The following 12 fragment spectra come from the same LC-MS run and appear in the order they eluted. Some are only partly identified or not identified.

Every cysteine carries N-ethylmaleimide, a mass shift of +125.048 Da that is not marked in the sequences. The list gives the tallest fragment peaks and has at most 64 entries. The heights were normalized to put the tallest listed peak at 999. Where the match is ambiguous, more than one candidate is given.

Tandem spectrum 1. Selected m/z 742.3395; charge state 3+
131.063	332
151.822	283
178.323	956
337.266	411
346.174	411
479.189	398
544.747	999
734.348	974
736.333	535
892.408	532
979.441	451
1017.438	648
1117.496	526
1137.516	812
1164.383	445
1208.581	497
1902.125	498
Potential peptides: {"RANSM[Oxidation]AGQGQAGTSSAGASGPSMK": "60%"}
Annotation:
b11++	544.75
y8	734.35
prec-H2O+++	736.33
y10	892.41
y11	979.44
b10	1017.44
y13	1137.52
y14	1208.58

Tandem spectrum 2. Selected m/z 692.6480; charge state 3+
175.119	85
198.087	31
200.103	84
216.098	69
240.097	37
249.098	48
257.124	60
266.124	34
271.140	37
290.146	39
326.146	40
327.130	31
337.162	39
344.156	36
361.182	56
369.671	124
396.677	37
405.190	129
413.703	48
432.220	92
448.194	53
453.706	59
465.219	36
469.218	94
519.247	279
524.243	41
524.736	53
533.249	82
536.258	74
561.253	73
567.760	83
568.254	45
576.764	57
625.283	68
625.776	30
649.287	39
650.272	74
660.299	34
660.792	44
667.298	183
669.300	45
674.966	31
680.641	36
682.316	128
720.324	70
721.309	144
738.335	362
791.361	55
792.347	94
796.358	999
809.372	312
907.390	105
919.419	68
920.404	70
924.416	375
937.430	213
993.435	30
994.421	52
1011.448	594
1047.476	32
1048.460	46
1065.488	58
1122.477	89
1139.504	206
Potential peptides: {"QHAQAMAAQQSQGGYSAADR": "99%"}
Molecular formula: C83H130N30O31S | Explained intensity: 97% | Order not fixed by the main ion series: Q1-H2
Annotation:
y1	175.12
int QS-H2O	198.09
int AQ	200.10
int QS	216.10
b2-NH3	249.10
int QQ	257.12
b2	266.12
int AQA	271.14
y2	290.15
b3	337.16
y3-NH3	344.16
y3	361.18
b7++	369.67
b8-NH3++	396.68
b8++	405.19
y4	432.22
b4-NH3	448.19
y9-H2O++	453.71
b4	465.22
b9++	469.22
y5	519.25
b10-H2O++	524.24
b10-NH3++	524.74
b10++	533.25
b5	536.26
y11-H2O++	561.25
b11-H2O++	567.76
b11-NH3++	568.25
b11++	576.76
y12-H2O++	625.28
y12-NH3++	625.78
b6-H2O	649.29
b6-NH3	650.27
b13-H2O++	660.30
b13-NH3++	660.79
b6	667.30
b13++	669.30
y6	682.32
b7-H2O	720.32
b7-NH3	721.31
b7	738.34
b8-H2O	791.36
b8-NH3	792.35
y8	796.36
b8	809.37
y9-NH3	907.39
b9-H2O	919.42
b9-NH3	920.40
y9	924.42
b9	937.43
y10-H2O	993.44
y10-NH3	994.42
y10	1011.45
b10-H2O	1047.48
b10-NH3	1048.46
b10	1065.49
y11-NH3	1122.48
y11	1139.50

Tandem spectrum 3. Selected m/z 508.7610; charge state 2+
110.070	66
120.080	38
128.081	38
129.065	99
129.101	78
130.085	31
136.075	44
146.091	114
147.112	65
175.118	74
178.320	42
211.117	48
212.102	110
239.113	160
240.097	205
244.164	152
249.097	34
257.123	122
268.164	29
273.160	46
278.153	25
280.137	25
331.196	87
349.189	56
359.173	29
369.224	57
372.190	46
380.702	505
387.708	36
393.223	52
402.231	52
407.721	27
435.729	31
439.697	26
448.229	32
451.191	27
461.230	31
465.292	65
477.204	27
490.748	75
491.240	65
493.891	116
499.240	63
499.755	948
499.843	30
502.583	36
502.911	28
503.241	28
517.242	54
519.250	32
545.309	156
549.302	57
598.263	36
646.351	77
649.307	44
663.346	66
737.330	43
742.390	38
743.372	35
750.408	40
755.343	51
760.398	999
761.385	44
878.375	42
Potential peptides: {"QQPNFASPK": "99%"}
Molecular formula: C45H69N13O14 | Explained intensity: 67% | Order not fixed by the main ion series: none
Annotation:
imm. F	120.08
y1-H2O	129.10
y1-NH3	130.09
y1	147.11
int PN	212.10
b2-H2O	239.11
b2-NH3	240.10
y2	244.16
b2	257.12
y3	331.20
int PNF	359.17
y7-NH3++	372.19
y7++	380.70
y4	402.23
y8-H2O++	435.73
b4-NH3	451.19
prec-H2O++	499.76
int PNFAS	517.24
y5	549.30
b5-NH3	598.26
y6	663.35
y7-H2O	742.39
y7-NH3	743.37
b7-H2O	755.34
y7	760.40

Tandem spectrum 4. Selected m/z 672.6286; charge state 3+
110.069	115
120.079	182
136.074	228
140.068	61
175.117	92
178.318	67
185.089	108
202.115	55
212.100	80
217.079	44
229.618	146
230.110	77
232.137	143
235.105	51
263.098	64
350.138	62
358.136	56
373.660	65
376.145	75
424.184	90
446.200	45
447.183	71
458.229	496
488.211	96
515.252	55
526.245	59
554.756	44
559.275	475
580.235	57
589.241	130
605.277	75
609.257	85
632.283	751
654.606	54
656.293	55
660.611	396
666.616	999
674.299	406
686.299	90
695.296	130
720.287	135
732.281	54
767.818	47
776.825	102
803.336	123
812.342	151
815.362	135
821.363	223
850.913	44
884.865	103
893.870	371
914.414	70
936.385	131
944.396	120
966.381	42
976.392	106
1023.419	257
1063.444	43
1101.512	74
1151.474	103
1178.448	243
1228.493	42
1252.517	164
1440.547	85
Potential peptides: {"QTYAYHTQSDFDTPEGR": "99%"}
Molecular formula: C87H122N24O32 | Explained intensity: 74% | Order not fixed by the main ion series: P14-E15
Annotation:
imm. H	110.07
imm. F	120.08
imm. Y	136.07
y1	175.12
a2	202.12
b2-H2O	212.10
int DT	217.08
y4++	229.62
b2	230.11
y2	232.14
int YA	235.11
int DF	263.10
b6-H2O++	373.66
b3-NH3	376.15
b7-H2O++	424.18
b4-H2O	446.20
b4-NH3	447.18
y4	458.23
b8-H2O++	488.21
y5	559.28
b10-H2O++	589.24
b5-H2O	609.26
y6-H2O	656.29
prec-H2O+++	666.62
y6	674.30
y12++	695.30
b12-H2O++	720.29
y13-H2O++	767.82
y13++	776.83
y14-H2O++	803.34
y14++	812.34
y7	821.36
y15-H2O++	884.87
y15++	893.87
y8	936.39
y16++	944.40
b8-NH3	976.39
y9	1023.42
y10	1151.47
b10-NH3	1178.45
y11	1252.52
b12-NH3	1440.55

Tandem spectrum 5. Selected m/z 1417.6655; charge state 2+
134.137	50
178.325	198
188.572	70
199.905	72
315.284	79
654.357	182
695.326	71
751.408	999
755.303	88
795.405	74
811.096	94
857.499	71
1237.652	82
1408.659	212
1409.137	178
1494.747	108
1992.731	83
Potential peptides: {"QGQSEANGPTGANGAAADASTNLPPPDVAR": "60%"}
Annotation:
y6	654.36
y7	751.41
b8-NH3	755.30
y12	1237.65
prec-H2O++	1408.66
prec-NH3++	1409.14
y15	1494.75

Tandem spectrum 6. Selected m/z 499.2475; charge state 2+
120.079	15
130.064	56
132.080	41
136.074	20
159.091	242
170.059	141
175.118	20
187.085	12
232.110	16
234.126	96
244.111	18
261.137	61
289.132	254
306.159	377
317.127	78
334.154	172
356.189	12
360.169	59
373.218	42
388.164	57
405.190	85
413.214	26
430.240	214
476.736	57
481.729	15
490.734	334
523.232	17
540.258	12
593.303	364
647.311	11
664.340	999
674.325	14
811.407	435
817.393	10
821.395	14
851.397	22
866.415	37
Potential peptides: {"WFAYGPTR": "99%"}
Molecular formula: C49H64N12O11 | Explained intensity: 76% | Order not fixed by the main ion series: P6-T7
Annotation:
imm. F	120.08
imm. Y	136.07
imm. W	159.09
y1	175.12
a2	306.16
b2	334.15
y3-NH3	356.19
y3	373.22
b3	405.19
y4-NH3	413.21
y4	430.24
prec-NH3++	490.73
y5	593.30
y6-NH3	647.31
y6	664.34
y7	811.41

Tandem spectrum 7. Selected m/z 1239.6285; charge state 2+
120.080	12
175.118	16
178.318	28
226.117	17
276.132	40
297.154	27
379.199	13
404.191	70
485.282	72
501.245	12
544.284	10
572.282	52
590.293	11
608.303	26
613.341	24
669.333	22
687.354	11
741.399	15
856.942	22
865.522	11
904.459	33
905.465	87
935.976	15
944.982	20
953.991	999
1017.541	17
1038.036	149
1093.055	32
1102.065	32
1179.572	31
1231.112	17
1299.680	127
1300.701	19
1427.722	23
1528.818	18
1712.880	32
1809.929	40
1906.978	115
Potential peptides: {"FQQPAPPPSTQPGQLYQQPAAAR": "99%"}
Molecular formula: C111H168N32O33 | Explained intensity: 95% | Order not fixed by the main ion series: F1-Q2, P8-T10, P12-Q14, P19-A22
Annotation:
imm. F	120.08
y1	175.12
int QP	226.12
b2	276.13
int QPA	297.15
int PPPS	379.20
b3	404.19
y5	485.28
b4	501.25
a5	544.28
b5	572.28
int PPPSTQ	608.30
y6	613.34
b6	669.33
y7	741.40
y16++	856.94
y8	904.46
y17++	905.47
y18-H2O++	944.98
y18++	953.99
y9	1017.54
y20++	1038.04
y21-H2O++	1093.06
y21++	1102.07
b11	1179.57
prec-NH3++	1231.11
y12	1299.68
y13	1427.72
y16	1712.88
y17	1809.93
y18	1906.98

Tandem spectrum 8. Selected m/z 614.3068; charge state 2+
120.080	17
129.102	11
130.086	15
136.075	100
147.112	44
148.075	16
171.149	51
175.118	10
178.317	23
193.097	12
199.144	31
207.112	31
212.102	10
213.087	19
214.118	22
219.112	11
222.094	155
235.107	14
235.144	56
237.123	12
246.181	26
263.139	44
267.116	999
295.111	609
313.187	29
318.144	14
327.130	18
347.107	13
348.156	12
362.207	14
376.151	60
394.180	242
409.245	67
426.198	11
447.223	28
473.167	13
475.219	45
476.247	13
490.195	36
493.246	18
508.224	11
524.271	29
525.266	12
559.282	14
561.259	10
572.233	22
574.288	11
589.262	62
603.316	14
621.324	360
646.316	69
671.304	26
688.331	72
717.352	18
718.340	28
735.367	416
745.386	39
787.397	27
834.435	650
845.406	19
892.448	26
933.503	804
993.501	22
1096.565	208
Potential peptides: {"MYVVNPDYVK": "99%"}
Molecular formula: C57H86N12O16S | Explained intensity: 86% | Order not fixed by the main ion series: none
Annotation:
y1-H2O	129.10
y1-NH3	130.09
imm. Y	136.08
y1	147.11
int VV-CO	171.15
int VV	199.14
int NP	212.10
int PD	213.09
int VN	214.12
int YV-CO	235.14
y2	246.18
int YV	263.14
a2	267.12
b2	295.11
int VVN	313.19
int NPD	327.13
int YVV	362.21
int PDY	376.15
b3	394.18
y3	409.25
int VNPD	426.20
int PDYV	475.22
int YVVN	476.25
int NPDY	490.20
b4	493.25
y4	524.27
y5-H2O	603.32
y5	621.32
y6-H2O	717.35
y6-NH3	718.34
y6	735.37
y7	834.44
y8	933.50
y9	1096.57

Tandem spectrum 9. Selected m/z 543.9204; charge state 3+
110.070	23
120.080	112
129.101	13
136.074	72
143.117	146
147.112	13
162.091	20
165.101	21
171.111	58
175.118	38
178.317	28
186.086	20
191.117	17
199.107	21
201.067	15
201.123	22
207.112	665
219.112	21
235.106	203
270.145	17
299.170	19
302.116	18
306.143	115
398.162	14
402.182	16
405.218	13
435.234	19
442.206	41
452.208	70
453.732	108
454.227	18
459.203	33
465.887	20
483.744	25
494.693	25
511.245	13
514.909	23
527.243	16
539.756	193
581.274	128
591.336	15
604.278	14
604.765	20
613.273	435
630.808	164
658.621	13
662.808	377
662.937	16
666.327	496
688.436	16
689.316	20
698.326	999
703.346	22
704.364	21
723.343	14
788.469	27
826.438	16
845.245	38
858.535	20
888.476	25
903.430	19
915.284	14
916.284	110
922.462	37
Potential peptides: {"SFAVM[Oxidation]GDWERPYR": "99%"}
Molecular formula: C73H104N20O21S | Explained intensity: 84% | Order not fixed by the main ion series: W8-E9, P11-Y12
Annotation:
imm. F	120.08
imm. Y	136.07
int AV-CO	143.12
int AV	171.11
y1	175.12
int FA-CO	191.12
a2	207.11
int FA	219.11
b2	235.11
b3	306.14
y3	435.23
y10+++	442.21
y6++	453.73
y11+++	465.89
y7++	511.25
y12+++	514.91
y8++	539.76
y9-CH4SO++	581.27
y4	591.34
y9-NH3++	604.77
y9++	613.27
y10-CH4SO++	630.81
y10++	662.81
y11-CH4SO++	666.33
y11-H2O++	689.32
y11++	698.33
y5-NH3	703.35

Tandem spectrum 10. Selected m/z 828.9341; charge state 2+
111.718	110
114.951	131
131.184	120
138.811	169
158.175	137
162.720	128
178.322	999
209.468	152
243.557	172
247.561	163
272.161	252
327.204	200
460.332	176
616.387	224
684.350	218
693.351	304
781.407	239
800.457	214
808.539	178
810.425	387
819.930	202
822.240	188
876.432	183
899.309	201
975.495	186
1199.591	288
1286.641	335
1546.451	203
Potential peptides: {"TGIVSSHVLMENLEK": "90%"}
Molecular formula: C71H121N19O24S | Explained intensity: 34% | Source protein: L-2-hydroxyglutarate dehydrogenase, mitochondrial (FGENESH: predicted gene_12.165, A0A0K3CKF0) | Protein positions: 166-180 | Order not fixed by the main ion series: T1-I3, S6-H7, L9-K15
Annotation:
b3	272.16
y12-H2O++	684.35
y12++	693.35
b8	781.41
prec-H2O++	819.93
y7	876.43
y8	975.50
y10	1199.59
y11	1286.64

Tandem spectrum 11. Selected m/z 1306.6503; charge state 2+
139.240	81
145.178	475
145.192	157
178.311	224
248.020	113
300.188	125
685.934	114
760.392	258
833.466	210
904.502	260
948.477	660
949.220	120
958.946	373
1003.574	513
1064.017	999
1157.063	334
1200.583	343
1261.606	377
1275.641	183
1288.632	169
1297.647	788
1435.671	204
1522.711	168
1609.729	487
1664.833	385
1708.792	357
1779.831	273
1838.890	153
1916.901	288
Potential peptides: {"IVSWPIHAVSSSSPTDSTPSASAATR": "90%"}
Molecular formula: C112H178N32O40 | Explained intensity: 81% | Source protein: Putative cystathionine gamma-synthase (FGENESH: predicted gene_16.105, A0A0K3CQE2) | Protein positions: 109-134 | Order not fixed by the main ion series: I1-V2, P5-I6, P14-D16, S17-T18, P19-R26
Annotation:
b3	300.19
y8	760.39
b7	833.47
b8	904.50
y10	948.48
y20++	958.95
b9	1003.57
y22++	1064.02
y23++	1157.06
y24++	1200.58
y13	1261.61
prec-H2O++	1297.65
y15	1435.67
y16	1522.71
y17	1609.73
b16	1664.83
y18	1708.79
y19	1779.83
y20	1916.90

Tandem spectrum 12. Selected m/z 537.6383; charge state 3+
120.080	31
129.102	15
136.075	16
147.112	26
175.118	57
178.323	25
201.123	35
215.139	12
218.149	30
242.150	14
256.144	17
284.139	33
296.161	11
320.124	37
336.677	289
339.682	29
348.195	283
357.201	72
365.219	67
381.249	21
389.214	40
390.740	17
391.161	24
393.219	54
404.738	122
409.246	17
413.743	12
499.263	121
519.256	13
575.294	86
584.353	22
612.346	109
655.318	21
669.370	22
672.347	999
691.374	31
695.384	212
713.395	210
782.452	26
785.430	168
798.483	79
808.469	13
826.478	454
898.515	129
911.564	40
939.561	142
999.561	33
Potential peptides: {"RDLNITILPWVDR": "99%"}
Molecular formula: C73H119N21O20 | Explained intensity: 88% | Order not fixed by the main ion series: R1-N4, V11-D12
Annotation:
y1	175.12
int IT	215.14
int PW-CO	256.14
int PW	284.14
y5++	336.68
b6-H2O++	348.20
b6++	357.20
y3	389.21
y6++	393.22
b7-H2O++	404.74
b7++	413.74
b4	499.26
y4	575.29
a5	584.35
b5	612.35
y5-NH3	655.32
y5	672.35
b6-H2O	695.38
b6	713.40
y6	785.43
a7	798.48
b7-H2O	808.47
b7	826.48
y7	898.52
a8	911.56
b8	939.56
y8	999.56

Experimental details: The study covers Yarrowia lipolytica and Rhodotorula toruloides. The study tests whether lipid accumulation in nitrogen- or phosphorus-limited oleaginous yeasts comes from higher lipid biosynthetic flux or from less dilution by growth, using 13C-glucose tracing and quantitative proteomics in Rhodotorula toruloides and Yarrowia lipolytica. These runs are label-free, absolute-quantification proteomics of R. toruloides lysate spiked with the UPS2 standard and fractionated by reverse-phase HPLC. Conditions of this sample: strain: IFO0880; material: cells; method: label-free data-dependent acquisition, Orbitrap Fusion Lumos. Protease: trypsin. The fragments were produced by HCD.